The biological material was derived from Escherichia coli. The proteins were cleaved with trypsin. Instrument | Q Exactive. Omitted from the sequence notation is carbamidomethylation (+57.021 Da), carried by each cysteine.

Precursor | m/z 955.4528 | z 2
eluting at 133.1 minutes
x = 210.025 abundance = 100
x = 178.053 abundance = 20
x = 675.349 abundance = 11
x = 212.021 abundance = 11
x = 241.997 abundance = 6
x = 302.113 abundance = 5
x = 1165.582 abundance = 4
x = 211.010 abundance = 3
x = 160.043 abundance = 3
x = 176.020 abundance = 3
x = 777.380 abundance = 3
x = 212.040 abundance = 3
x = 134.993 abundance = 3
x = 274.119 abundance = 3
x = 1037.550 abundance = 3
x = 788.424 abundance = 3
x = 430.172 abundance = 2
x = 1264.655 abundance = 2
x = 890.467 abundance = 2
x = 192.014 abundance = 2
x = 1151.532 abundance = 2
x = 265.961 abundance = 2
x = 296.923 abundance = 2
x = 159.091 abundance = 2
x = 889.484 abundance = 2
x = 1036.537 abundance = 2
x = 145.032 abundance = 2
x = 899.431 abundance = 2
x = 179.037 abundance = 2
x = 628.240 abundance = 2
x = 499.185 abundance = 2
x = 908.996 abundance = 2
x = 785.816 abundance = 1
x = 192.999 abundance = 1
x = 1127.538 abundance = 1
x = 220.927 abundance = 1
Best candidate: DWQSEVEFTLPQATMK
Estimated probability: 99%
Mods: none
Elemental formula: C85H128N20O28S
Monoisotopic mass: 1908.8928 Da
Error: -0.9 ppm
Bond coverage: 8 of 15
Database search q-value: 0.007
From protein: Beta sliding clamp (dnaN, P0A990)
Location: 121-136
Organism: Escherichia coli
Observed mass: 1908.891 Da
Peptide ends: one end was not made by the enzyme
Order not shown by the fragments: D1-W2, S4-E5, P11-K16
Fragment assignments:
159.091 Imm-W
274.119 a2
302.113 b2
430.172 b3
499.185 b4-H2O
628.240 b5-H2O
675.349 y6
788.424 y7
889.484 y8
1036.537 y9
1165.582 y10
1264.655 y11